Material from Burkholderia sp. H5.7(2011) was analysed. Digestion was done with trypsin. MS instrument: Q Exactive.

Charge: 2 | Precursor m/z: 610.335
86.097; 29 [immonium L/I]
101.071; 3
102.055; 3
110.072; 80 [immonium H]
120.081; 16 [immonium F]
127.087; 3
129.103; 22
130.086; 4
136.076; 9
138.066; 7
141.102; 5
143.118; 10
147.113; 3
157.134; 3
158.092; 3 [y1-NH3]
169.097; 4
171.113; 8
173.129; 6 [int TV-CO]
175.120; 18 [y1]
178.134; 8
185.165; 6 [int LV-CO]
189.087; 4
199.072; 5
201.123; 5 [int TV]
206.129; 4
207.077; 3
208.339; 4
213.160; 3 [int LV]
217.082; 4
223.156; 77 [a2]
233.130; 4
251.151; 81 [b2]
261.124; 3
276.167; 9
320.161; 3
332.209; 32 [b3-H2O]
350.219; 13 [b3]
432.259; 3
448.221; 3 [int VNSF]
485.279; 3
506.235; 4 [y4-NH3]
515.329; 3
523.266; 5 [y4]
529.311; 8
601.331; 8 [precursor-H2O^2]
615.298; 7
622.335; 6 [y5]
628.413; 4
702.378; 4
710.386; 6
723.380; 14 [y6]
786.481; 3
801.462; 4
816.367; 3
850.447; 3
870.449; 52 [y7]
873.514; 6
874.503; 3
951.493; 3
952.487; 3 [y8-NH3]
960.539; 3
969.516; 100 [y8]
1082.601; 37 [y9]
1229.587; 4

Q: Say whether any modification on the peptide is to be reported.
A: No, there is none to report.

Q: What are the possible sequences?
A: HLVFTVNSFR [99%]

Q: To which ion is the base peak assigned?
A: m/z 969.516 is assigned as y8, that is, the last 8 residues (VFTVNSFR), charge 1+.